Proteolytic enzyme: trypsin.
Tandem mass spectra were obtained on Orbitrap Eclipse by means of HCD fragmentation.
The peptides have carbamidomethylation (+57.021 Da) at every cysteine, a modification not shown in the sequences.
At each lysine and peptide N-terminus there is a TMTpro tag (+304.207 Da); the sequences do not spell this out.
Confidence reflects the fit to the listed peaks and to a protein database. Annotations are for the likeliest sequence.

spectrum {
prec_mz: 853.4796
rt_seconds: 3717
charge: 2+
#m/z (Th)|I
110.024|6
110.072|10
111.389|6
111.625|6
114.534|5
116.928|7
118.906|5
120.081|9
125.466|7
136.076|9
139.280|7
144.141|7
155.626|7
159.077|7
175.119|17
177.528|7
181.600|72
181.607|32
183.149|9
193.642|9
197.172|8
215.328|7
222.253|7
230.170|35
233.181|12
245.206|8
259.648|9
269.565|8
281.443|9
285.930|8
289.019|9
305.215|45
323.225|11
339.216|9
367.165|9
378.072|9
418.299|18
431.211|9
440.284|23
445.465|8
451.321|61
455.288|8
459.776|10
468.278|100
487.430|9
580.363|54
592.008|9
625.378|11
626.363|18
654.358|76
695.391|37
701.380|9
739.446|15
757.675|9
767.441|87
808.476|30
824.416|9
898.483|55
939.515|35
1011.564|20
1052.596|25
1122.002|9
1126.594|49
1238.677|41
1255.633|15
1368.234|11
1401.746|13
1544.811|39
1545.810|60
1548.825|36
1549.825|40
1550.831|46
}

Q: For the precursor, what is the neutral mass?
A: 1704.945 Da, calculated as (m/z − 1.00728) × 2.

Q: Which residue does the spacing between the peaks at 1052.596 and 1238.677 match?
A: The distance between the peaks is 186.081, which fits the residue mass of tryptophan (W), 186.079.

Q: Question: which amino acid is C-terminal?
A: The residue is lysine (K).

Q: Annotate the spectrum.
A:
451.321 y1
580.363 y2
695.391 y3
808.476 y4
939.515 y5
1052.596 y6
1238.677 y7
468.278 b1
654.358 b2
767.441 b3
898.483 b4
1011.564 b5
1126.594 b6
1255.633 b7
440.284 a1
626.363 a2
739.446 a3
431.211 internal WLM
136.076 Imm-Y
305.215 intact tag

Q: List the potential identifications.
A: YWLMLDEK
Confidence: 99%
Could also be: none

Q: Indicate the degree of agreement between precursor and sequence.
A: Taking 853.4776 as the calculated m/z, the error equals +2.4 ppm.

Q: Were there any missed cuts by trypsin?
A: None present.

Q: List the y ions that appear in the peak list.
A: y1, y2, y3, y4, y5, y6 and y7.